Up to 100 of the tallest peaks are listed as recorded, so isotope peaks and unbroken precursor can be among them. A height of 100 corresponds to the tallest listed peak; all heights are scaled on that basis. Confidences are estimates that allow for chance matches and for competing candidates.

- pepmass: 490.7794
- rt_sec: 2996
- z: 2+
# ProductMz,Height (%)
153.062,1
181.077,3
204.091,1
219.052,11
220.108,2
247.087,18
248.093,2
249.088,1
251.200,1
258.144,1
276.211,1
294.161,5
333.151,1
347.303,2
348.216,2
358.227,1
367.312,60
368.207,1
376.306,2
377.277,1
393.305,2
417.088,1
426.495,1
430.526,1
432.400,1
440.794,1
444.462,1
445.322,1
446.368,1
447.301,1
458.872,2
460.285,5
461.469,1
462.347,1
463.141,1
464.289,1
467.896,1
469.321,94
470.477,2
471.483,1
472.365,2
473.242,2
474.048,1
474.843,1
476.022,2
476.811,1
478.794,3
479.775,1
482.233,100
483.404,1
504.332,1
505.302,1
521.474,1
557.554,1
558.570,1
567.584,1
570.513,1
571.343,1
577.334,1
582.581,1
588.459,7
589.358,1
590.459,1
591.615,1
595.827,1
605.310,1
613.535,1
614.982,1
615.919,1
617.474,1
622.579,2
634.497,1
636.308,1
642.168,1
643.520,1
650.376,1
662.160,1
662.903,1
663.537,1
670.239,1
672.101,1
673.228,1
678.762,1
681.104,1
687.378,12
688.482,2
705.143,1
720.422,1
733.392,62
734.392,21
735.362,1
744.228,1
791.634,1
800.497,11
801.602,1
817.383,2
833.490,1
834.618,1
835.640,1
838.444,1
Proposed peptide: (carb)-HLVQLAEK, tentative
Labelled peaks: 800.497: y7, 460.285: y4, 294.161: b2, 181.077: b1, 258.144: y2-H2O

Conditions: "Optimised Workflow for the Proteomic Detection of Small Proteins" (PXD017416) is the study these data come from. Origin (species): Bacillus subtilis subsp. subtilis str. 168. Recorded for this sample: strain: 168 trp+; material: cells; extract: Lys-C digest; method: LTQ Orbitrap Elite, CID. Method used for fragmentation: CID.